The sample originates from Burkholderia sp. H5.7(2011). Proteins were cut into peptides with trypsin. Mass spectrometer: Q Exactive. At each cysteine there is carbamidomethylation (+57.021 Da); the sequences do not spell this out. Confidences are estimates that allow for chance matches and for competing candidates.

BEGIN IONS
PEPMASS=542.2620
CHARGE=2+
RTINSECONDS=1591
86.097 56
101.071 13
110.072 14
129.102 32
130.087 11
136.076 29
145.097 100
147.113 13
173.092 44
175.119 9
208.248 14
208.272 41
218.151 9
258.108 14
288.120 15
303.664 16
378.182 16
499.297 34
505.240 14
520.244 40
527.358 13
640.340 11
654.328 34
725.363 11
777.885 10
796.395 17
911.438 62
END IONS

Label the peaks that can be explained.
147.113 → y1
218.151 → y2
378.182 → y3
654.328 → y5
725.363 → y6
796.395 → y7
911.438 → y8
173.092 → b2
288.120 → b3
129.102 → y1-H2O
130.087 → y1-NH3
145.097 → a2
258.108 → internal-ADA
86.097 → L/I immonium
136.076 → Y immonium

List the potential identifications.
TADAALYCAK
P(correct): 99%
Runners-up: none

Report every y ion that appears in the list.
y1, y2, y3, y5, y6, y7 and y8.

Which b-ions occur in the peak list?
b2 and b3.